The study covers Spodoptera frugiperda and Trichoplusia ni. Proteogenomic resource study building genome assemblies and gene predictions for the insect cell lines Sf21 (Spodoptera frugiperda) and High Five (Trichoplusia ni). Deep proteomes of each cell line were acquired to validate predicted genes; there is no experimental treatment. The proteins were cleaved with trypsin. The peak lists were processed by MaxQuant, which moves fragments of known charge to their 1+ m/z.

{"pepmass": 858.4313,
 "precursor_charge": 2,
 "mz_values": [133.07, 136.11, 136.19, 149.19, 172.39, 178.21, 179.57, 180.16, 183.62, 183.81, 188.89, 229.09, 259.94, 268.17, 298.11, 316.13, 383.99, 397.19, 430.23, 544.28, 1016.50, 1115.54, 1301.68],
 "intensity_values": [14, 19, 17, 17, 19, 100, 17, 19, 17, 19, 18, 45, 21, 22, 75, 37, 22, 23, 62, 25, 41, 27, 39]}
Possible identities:
1. NNSVSVVSSNALNPEGK, 0.90
PTMs: none; Monoisotopic mass: 1714.8486 Da; Bonds covered: 6 of 16; Protein match: Zinc transporter foi-like (LOC113500116, A0A7E5W7W5); Position in protein: 437-453; Order not shown by the fragments: S5-V7, S8-L12, P14-K17
Peak labels: 430.23 y4+, 544.28 y5+, 1016.50 y10+, 1301.68 y13+, 229.09 b2+, 316.13 b3+, 298.11 b3-H2O+, 397.19 b4-H2O+